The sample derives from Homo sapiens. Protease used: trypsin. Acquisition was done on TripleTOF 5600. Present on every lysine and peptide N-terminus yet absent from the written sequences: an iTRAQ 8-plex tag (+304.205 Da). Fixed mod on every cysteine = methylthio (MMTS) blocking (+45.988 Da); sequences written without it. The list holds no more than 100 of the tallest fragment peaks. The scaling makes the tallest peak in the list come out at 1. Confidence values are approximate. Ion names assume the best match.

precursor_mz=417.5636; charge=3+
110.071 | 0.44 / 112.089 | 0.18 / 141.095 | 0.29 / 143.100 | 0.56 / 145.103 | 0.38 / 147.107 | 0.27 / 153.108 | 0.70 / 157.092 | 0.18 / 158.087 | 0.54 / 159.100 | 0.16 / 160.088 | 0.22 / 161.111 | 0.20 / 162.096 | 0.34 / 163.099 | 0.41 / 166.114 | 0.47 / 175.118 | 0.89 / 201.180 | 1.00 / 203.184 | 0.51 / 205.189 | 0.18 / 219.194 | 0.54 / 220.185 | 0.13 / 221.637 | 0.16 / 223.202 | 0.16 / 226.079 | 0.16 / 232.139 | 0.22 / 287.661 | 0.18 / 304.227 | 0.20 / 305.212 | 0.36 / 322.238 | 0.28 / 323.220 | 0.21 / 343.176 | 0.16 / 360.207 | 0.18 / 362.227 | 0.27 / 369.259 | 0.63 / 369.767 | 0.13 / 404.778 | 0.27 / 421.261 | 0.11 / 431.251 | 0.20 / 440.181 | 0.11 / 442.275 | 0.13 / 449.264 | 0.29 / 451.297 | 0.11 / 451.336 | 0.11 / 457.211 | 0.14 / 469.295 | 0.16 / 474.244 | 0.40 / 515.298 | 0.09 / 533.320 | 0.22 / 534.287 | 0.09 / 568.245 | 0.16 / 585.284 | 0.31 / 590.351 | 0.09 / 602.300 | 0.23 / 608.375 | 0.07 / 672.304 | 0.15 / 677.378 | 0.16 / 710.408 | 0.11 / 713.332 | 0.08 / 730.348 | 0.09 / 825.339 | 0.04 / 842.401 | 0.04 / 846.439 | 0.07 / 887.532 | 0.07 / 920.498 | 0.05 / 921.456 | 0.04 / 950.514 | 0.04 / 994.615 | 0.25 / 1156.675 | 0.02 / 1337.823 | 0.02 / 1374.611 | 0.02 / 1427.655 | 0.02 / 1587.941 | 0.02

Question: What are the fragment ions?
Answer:
y1 +R 175.118
y2++ +R 166.114
y4++ +QD 287.661
b1 +G 362.227
b2 +S 449.264
b4 +LD 677.378
y5-NH3 672.304
b2-H2O 431.251
intact tag 305.212

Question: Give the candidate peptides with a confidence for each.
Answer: GSLDQDRR
Chance of being right: 95%

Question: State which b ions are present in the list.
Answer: b1, b2 and b4.